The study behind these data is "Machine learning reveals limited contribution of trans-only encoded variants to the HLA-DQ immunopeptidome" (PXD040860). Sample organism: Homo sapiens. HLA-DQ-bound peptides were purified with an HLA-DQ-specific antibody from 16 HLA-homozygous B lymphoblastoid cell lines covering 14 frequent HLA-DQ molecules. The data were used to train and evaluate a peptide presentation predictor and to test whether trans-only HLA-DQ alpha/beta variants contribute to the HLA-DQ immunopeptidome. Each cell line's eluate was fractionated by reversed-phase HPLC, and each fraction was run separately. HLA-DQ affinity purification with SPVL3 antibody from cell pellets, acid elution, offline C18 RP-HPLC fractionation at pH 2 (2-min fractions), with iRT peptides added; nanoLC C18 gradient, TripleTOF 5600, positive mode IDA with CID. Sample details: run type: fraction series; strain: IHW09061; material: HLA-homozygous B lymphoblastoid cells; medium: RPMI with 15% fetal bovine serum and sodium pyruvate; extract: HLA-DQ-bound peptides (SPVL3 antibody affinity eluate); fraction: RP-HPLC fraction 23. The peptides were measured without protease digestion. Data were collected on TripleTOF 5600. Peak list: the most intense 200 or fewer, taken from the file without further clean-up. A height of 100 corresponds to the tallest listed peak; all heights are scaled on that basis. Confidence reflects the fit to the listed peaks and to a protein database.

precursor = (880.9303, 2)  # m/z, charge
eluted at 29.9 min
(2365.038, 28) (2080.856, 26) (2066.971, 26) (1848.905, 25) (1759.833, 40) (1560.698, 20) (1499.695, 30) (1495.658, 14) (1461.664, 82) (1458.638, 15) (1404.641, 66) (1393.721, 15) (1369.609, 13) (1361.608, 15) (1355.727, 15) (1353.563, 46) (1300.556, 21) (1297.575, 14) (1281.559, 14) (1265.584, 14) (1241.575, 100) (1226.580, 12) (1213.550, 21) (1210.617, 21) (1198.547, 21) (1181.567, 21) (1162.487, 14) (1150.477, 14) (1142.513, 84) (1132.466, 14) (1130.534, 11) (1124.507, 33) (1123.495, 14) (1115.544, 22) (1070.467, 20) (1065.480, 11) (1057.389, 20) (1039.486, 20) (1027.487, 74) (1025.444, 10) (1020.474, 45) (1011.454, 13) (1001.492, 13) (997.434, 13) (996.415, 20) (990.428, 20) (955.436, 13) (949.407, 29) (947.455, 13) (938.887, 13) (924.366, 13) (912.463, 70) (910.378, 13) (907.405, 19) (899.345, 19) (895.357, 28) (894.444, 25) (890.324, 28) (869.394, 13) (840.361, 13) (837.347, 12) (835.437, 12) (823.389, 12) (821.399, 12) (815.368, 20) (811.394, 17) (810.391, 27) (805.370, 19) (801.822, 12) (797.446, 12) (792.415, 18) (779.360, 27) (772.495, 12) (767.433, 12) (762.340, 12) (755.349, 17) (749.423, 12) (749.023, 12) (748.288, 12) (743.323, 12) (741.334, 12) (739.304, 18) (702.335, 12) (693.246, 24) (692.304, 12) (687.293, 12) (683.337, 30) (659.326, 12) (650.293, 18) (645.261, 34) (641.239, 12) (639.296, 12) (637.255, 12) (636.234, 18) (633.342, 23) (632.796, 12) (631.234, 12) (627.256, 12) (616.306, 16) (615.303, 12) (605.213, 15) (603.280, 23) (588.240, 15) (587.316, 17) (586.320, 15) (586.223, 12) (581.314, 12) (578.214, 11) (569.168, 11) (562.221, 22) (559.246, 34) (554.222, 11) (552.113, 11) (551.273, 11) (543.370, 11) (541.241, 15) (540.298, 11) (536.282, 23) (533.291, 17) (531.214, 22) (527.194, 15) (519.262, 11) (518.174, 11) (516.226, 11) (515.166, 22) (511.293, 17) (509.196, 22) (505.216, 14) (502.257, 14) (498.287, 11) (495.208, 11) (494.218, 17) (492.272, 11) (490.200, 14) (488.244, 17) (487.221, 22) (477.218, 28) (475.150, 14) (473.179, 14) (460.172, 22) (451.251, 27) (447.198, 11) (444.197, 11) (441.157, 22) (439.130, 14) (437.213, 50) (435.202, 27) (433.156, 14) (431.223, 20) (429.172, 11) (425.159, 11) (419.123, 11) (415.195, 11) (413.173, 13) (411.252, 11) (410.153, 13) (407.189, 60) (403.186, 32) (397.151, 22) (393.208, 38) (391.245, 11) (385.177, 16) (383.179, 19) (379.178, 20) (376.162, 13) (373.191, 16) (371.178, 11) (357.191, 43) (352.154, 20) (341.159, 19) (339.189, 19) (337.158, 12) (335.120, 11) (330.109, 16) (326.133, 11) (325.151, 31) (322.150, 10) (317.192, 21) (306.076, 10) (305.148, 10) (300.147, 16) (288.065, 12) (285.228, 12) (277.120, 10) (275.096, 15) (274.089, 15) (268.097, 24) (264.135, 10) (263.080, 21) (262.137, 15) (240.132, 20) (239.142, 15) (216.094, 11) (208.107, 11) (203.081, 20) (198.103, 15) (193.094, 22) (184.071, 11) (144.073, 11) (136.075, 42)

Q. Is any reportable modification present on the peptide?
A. None to report.

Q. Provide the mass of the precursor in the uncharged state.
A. 1759.846 Da, i.e. (m/z − 1.00728) × 2.

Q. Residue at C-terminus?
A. D, that is, aspartate.

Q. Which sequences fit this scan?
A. ISVGYVDDTQFVRFD
Confidence in the match: almost certain

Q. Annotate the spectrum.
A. y_3 at 437.213; y_4 at 536.282; y_7 at 912.463; y_8 at 1027.487; y_9 at 1142.513; y_10 at 1241.575; y_11 at 1404.641; y_12 at 1461.664; y_4-NH3 at 519.262; y_7-H2O at 894.444; y_9-H2O at 1124.507; y_14-H2O²⁺ at 815.368; SVGY internal at 407.189; imm Y at 136.075